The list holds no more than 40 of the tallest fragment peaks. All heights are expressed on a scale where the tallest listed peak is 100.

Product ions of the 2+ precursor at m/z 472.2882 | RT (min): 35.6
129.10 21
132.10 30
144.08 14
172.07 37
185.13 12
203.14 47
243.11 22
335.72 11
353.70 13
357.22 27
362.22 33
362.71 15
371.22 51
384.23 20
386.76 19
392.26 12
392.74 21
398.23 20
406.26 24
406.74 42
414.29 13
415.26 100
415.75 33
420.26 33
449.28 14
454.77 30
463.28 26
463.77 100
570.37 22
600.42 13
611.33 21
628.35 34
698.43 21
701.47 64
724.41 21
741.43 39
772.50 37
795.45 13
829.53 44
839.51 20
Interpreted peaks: y(1) +L (132.10); y(2) +A (203.14); y(5) +RKL (600.42); y(6) +T (701.47); y(7) +A (772.50); y(7)++ (386.76); y(8) +G (829.53); y(8)++ (415.26); b(2) +NG (172.07); b(3) +A (243.11); b(6) +TRK (628.35); b(7) +L (741.43); b(7)++ (371.22); b(8)++ +A (406.74); y(2)-H2O (185.13); y(8)-H2O++ (406.26); b(6)-NH3 (611.33); b(7)-NH3 (724.41); b(7)-H2O++ (362.22); b(7)-NH3++ (362.71); b(8)-NH3 (795.45); b(8)-NH3++ (398.23); a(2) (144.08); parent-H2O++ (463.28); parent-NH3++ (463.77)
Candidate sequences: {"NGATRKLAL": "secure"}
Calculated monoisotopic mass: 942.5611 Da
Precursor mass error: +0.8 ppm
Backbone bonds with an ion: 7 of 8
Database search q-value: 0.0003
Organism: Homo sapiens
Measured neutral mass: 942.562 Da
Order not shown by the fragments: R5-K6

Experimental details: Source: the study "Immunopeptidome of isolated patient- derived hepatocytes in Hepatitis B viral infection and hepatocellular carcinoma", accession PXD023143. The sample was sourced from Homo sapiens. Sample conditions: extract: HLA-I bound peptides (immunoprecipitation). Data were acquired on peptides that had not been treated with a protease. The instrument was Orbitrap Fusion Lumos, and the fragmentation method was HCD.